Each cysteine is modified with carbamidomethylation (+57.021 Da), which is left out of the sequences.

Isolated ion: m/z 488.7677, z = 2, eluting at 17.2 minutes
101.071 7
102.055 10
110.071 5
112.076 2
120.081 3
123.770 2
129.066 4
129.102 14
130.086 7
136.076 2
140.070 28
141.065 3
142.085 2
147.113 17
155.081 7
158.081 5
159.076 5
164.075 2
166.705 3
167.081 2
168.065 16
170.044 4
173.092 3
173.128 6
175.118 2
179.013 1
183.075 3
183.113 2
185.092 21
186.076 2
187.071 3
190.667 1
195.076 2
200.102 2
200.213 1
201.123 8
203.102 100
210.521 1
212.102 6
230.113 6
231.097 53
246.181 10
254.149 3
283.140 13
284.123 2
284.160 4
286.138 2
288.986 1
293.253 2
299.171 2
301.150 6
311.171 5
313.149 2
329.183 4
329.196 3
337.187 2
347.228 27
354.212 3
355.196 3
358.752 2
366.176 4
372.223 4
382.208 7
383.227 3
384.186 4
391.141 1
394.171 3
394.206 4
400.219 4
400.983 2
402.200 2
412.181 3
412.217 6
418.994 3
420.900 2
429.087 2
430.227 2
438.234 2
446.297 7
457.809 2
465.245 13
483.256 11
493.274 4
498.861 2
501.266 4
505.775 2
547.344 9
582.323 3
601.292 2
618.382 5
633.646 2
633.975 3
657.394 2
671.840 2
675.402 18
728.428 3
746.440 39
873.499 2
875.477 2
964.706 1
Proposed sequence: TEAGATVTVK (99%)
Error: -2.9 ppm | Residues the ladder does not order: none
Annotated peaks: 101.071 [AG-28 internal]; 102.055 [imm. E]; 129.066 [AG internal]; 129.102 [y1-18]; 130.086 [y1-17]; 147.113 [y1]; 155.081 [AT-18 internal]; 173.092 [AT internal]; 173.128 [TV-28 internal]; 183.113 [TV-18 internal]; 200.102 [AGA internal]; 201.123 [TV internal]; 203.102 [a2]; 212.102 [GAT-18 internal]; 230.113 [GAT internal]; 231.097 [b2]; 246.181 [y2]; 284.123 [b3-18]; 301.150 [AGAT internal]; 329.183 [GATV internal]; 329.196 [y7-18(2+)]; 347.228 [y3]; 412.181 [b5-18]; 446.297 [y4]; 547.344 [y5]; 618.382 [y6]; 657.394 [y7-18]; 675.402 [y7]; 728.428 [y8-18]; 746.440 [y8]; 875.477 [y9]

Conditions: The biological source of the sample is Homo sapiens. The sample: clinical group: histologically normal; time: adult; material: esophagus; extract: SDS-PAGE gel protein fractionation; method: gel fractionation, LTQ Orbitrap Velos; fraction: 20. Protein cleavage by trypsin. Fragmentation by HCD.